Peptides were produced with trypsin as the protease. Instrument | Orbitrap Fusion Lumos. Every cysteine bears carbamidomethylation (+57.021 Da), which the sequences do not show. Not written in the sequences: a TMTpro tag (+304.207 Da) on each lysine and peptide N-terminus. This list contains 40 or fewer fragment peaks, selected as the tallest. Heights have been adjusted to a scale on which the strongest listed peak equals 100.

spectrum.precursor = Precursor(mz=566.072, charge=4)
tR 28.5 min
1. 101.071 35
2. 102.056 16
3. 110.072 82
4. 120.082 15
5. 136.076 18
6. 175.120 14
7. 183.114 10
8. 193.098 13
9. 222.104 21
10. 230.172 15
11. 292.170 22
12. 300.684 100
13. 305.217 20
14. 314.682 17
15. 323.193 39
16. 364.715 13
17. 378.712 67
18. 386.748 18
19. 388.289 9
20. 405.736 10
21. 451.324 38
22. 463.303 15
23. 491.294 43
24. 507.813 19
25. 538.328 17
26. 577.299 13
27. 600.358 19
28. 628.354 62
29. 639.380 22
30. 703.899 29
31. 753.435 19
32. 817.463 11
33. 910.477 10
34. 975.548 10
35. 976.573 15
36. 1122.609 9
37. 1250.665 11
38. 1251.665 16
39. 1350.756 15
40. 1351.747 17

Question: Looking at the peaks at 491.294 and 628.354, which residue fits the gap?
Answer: The gap comes to 137.060. The residue that fits is histidine (H), residue mass 137.059.

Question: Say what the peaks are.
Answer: 451.324 y1+ +K, 538.328 y6++, 639.380 y8++ +TT, 703.899 y9++ +E, 753.435 y10++ +V, 817.463 y11++ +Q, 491.294 b1+ +W, 628.354 b2+ +H, 314.682 b2++, 378.712 b3++ +Q, 463.303 a1+, 600.358 a2+, 101.071 Imm-Q, 102.056 Imm-E, 110.072 Imm-H, 305.217 tag ion

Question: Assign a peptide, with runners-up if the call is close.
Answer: WHQVETTPLREEK, probability 99%

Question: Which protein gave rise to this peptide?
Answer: Myosin phosphatase Rho-interacting protein (Mprip, P97434), residues 639 to 651; it is shared, with other genes numbering 2.

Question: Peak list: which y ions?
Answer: y1, y6, y8, y9, y10 and y11.

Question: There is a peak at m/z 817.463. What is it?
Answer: The peak at m/z 817.463 is y11++: the last 11 residues (QVETTPLREEK), charge 2+.

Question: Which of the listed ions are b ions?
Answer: b1, b2 and b3.